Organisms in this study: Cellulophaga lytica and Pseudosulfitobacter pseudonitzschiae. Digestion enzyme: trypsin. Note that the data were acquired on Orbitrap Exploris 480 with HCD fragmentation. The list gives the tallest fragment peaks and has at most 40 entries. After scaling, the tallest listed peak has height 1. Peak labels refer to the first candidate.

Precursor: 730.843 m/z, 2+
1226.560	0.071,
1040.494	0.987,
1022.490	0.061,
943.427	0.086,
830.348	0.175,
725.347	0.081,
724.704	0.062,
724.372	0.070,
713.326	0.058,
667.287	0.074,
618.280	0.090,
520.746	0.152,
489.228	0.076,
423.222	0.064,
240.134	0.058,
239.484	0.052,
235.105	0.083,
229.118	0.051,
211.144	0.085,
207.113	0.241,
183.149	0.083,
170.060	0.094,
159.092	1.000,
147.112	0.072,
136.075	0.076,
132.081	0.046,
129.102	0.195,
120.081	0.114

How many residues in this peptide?
Residue count: 11.

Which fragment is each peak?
[(147.11, "y1 +K"), (423.22, "y3 +FE"), (667.29, "y5 +DE"), (830.35, "y6 +Y"), (943.43, "y7 +I"), (1040.49, "y8 +P"), (520.75, "y8++"), (1226.56, "y9 +W"), (235.11, "b2 +SF"), (129.10, "y1-H2O"), (207.11, "a2"), (183.15, "internal-PI-CO"), (211.14, "internal-PI"), (489.23, "internal-PIYD"), (120.08, "immonium F"), (136.08, "immonium Y"), (159.09, "immonium W")]

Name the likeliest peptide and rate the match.
  SFWPIYDEFEK (99%)

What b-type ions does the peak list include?
b2.